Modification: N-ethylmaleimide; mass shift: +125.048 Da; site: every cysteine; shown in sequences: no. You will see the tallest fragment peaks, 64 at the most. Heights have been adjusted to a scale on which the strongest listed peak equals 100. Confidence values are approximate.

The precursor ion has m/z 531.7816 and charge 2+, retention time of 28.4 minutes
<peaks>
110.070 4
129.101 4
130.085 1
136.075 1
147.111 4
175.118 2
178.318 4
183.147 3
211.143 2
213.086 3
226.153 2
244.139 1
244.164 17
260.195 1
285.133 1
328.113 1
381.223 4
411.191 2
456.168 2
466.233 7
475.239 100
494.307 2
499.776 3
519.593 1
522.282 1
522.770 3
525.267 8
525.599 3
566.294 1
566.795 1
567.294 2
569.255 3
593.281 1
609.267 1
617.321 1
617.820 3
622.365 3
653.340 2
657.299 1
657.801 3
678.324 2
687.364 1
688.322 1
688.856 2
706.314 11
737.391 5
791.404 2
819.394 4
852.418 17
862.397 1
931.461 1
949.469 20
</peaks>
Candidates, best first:
  IPDDQIHPK: 99%
Precursor error: -1.8 ppm
Measured neutral mass: 1061.549 Da
Peptide ends: one end was not made by the enzyme
Order not fixed by the main ion series: none
Peaks accounted for:
* 475.24 = y8^2
* 949.47 = y8
* 852.42 = y7
* 244.16 = y2
* 706.31 = internal PDDQIH
* 466.23 = y8-18^2
* 737.39 = y6
* 819.39 = b7
* 147.11 = y1
* 381.22 = y3
* 129.10 = y1-18
* 110.07 = imm. H
* 569.26 = b5
* 183.15 = a2
* 213.09 = internal PD
* 622.37 = y5
* 522.77 = parent-18^2
* 211.14 = b2
* 791.40 = a7
* 456.17 = internal PDDQ
* 226.15 = y2-18
* 494.31 = y4
* 328.11 = internal PDD
* 931.46 = y8-18
* 130.09 = y1-17

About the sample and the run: Organisms in this study: Yarrowia lipolytica and Rhodotorula toruloides. Recorded for this sample: strain: IFO0880; material: cells; method: label-free data-dependent acquisition, Orbitrap Fusion Lumos. Proteins were cut into peptides with trypsin. Ions fragmented via HCD.